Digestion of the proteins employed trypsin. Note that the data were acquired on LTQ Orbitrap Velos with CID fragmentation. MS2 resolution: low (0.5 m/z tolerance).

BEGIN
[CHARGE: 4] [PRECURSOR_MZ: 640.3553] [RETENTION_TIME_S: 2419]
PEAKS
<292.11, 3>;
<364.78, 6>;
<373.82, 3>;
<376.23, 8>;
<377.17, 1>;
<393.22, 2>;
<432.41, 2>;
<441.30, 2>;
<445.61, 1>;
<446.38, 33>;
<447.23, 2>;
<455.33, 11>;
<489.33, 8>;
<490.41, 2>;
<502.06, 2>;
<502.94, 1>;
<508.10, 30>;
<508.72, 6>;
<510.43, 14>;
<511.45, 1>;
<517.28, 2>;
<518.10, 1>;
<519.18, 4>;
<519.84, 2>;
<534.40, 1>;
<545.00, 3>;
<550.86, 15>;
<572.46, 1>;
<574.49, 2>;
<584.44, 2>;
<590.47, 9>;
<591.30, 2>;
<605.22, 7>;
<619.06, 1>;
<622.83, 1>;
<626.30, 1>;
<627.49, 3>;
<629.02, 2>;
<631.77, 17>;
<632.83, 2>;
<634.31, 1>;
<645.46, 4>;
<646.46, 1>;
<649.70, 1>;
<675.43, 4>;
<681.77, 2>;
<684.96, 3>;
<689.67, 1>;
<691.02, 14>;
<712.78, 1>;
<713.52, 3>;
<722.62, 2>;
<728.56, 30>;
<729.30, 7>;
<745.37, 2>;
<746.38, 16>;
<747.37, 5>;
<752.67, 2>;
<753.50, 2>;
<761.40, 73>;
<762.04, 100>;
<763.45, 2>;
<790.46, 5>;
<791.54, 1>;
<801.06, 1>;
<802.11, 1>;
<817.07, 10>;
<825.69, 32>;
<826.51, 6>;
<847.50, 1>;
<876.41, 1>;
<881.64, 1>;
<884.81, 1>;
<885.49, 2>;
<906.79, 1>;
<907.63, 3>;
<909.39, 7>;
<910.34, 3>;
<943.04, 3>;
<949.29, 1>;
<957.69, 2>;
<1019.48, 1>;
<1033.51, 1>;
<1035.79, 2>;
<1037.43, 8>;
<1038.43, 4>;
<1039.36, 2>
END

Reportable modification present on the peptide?
Yes, the peptide bears a TMT 6/10/11-plex tag on the N-terminus, a TMT 6/10/11-plex tag on K11 and a TMT 6/10/11-plex tag on K15.

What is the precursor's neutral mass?
2557.392 Da, from (m/z − 1.00728) × 4.

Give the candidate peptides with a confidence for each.
#1 (tmt)-ADTQTYQPYNK(tmt)DWIK(tmt), almost certain

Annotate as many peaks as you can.
376.23 [y1], 377.17 [y1 isotope], 455.33 [b6²⁺], 508.10 [y8³⁺], 510.43 [b7-H2O²⁺], 550.86 [y9³⁺], 631.77 [y6²⁺], 645.46 [b4], 646.46 [b4 isotope], 675.43 [y3], 729.30 [b5-NH3], 746.38 [b5], 747.37 [b5 isotope], 761.40 [y8²⁺], 790.46 [y4], 791.54 [y4 isotope], 825.69 [y9²⁺], 909.39 [b6], 910.34 [b6 isotope], 1037.43 [b7], 1038.43 [b7 isotope]

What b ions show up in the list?
b4, b5, b6 and b7.

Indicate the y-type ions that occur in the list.
y1, y3, y4, y6, y8 and y9.

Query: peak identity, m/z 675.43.
For m/z 675.43, the assignment is y3: the last 3 residues (WIK), charge 1+.

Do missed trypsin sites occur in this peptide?
1 skipped, after K11.